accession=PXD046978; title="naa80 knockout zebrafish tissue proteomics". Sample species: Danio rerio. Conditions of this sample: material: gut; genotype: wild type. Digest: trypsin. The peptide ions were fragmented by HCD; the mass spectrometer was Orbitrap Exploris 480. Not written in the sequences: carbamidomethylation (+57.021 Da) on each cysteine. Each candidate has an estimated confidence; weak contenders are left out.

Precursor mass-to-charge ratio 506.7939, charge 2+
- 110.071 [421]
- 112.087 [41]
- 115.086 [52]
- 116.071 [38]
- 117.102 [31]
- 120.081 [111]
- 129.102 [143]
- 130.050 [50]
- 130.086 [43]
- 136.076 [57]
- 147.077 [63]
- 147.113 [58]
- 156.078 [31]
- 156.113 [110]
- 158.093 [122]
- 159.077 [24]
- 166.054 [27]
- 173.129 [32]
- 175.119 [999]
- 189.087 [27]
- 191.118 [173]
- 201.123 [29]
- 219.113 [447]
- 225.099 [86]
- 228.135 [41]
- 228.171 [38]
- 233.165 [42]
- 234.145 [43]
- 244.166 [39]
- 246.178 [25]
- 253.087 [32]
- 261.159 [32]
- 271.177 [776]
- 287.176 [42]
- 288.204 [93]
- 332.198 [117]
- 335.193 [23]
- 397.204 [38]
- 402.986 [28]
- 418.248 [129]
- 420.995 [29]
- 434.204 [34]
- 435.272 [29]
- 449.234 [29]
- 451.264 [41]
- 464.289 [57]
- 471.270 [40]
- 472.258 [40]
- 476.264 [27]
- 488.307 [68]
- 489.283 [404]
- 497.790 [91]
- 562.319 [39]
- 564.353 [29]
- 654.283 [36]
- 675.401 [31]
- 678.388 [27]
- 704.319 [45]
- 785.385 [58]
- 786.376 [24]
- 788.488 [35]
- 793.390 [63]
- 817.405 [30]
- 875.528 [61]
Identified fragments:
- y1, 147.113
- y2, 234.145
- y3, 335.193
- y4, 449.234
- y5, 562.319
- y6, 675.401
- y7, 788.488
- y8, 875.528
- b2, 225.099
- b4, 451.264
- b5, 564.353
- b6, 678.388
- y1-H2O, 129.102
- y1-NH3, 130.086
- parent-H2O^2, 497.790
- imm. H, 110.071
Sequences that fit:
1. HSLIINTSK | 0.98
Modifications: none
Formula: C44H77N13O14
Calculated mass: 1011.5713 Da
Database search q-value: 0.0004
Measured neutral mass: 1011.573 Da
Order taken from the database: none